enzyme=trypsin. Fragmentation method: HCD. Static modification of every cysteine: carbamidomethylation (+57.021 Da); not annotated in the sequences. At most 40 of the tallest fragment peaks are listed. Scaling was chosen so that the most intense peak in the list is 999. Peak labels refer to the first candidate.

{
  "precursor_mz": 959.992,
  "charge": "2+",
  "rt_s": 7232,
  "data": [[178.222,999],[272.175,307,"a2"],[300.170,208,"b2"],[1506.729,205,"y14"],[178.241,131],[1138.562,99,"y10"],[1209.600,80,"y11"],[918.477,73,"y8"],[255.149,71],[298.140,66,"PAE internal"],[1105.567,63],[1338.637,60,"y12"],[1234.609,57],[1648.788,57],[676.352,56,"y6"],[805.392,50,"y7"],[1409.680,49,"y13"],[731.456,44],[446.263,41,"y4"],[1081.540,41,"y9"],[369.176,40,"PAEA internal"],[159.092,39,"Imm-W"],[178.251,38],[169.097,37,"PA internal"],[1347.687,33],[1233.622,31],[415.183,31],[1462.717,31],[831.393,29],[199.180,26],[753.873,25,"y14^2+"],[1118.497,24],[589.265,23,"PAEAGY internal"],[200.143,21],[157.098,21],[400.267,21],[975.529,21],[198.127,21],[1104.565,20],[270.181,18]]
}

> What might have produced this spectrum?
WLLPAEAGYLETEGLEK
How sure: 99%